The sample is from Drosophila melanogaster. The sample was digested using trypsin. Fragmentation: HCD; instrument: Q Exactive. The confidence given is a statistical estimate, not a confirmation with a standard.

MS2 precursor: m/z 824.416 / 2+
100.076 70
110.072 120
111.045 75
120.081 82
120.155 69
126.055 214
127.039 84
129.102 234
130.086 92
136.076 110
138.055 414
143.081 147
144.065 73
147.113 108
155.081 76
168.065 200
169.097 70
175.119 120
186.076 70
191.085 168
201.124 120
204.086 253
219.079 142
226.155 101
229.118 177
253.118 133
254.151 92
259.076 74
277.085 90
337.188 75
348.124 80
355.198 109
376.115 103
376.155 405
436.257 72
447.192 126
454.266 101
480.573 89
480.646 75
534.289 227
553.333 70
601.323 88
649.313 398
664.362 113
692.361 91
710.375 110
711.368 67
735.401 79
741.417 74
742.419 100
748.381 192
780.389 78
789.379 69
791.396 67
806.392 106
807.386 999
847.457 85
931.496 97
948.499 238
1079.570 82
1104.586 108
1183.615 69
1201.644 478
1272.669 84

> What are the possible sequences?
VEM(ox)APGVTVVN(deam)STAQK (near certain)

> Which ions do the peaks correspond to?
1201.64 [y(12)], 376.16 [b(3)], 649.31 [y(6)], 948.50 [y(9)], 129.10 [y(1)-H2O], 534.29 [y(5)], 748.38 [y(7)], 229.12 [b(2)], 447.19 [b(4)], 201.12 [a(2)], 710.38 [y(14)++], 355.20 [internal PGVT], 1104.59 [y(11)], 147.11 [y(1)], 454.27 [internal PGVTV], 130.09 [y(1)-NH3], 254.15 [internal PGV], 601.32 [y(12)++], 847.46 [y(8)], 1272.67 [y(13)], 348.12 [internal EM(ox)A], 553.33 [internal PGVTVV], 1183.62 [y(12)-H2O]